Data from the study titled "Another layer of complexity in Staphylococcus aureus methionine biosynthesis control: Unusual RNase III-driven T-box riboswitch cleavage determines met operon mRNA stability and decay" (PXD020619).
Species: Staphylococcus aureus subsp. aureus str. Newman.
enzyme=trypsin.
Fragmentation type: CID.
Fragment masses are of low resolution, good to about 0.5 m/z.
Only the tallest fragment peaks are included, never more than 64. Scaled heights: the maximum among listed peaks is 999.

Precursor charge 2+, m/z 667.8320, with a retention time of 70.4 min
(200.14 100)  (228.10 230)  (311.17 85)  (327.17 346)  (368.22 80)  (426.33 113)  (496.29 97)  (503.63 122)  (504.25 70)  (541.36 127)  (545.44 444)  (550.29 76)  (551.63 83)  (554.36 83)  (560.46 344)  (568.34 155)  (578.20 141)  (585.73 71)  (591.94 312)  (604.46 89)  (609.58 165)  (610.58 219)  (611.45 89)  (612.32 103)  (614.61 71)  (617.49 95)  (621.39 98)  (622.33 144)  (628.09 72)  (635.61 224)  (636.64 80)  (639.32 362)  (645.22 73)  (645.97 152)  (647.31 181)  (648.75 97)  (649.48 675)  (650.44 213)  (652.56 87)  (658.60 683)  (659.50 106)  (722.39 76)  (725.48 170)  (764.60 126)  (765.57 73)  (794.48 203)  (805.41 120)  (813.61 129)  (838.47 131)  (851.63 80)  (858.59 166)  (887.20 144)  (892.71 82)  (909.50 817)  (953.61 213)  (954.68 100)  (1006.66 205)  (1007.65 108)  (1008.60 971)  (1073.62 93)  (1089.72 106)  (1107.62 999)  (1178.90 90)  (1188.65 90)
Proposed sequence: (cam)-VAVVDFNEEGAK (75%)
Observed mass: 1333.649 Da
What each peak is: 1107.62 -> y(10); 1008.60 -> y(9); 909.50 -> y(8); 658.60 -> prec-H2O++; 545.44 -> y(10)-H2O++; 327.17 -> b(3); 228.10 -> b(2); 794.48 -> y(7); 647.31 -> y(6); 541.36 -> b(5); 426.33 -> b(4); 200.14 -> a(2) or y(2)-H2O; 1188.65 -> b(11); 554.36 -> y(10)++